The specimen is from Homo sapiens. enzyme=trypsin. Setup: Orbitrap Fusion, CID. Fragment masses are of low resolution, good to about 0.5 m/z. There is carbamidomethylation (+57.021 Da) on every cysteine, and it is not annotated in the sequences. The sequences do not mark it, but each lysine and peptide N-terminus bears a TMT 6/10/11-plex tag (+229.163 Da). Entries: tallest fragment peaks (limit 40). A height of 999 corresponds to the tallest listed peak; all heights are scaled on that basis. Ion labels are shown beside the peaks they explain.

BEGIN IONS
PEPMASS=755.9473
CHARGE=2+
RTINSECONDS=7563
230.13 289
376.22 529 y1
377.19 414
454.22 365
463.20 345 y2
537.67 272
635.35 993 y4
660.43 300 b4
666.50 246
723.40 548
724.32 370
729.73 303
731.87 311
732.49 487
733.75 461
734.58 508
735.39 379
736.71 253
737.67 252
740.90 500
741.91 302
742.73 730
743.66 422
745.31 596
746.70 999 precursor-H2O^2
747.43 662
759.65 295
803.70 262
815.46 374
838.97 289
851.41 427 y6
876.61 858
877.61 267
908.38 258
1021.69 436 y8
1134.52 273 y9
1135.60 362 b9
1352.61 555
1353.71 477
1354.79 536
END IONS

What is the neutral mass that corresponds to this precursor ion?
By the relation M = (m/z − 1.00728) × 2, M is 1509.880 Da.

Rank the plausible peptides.
FLGLTDTASK, near certain, 99%

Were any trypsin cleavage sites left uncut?
The peptide contains none.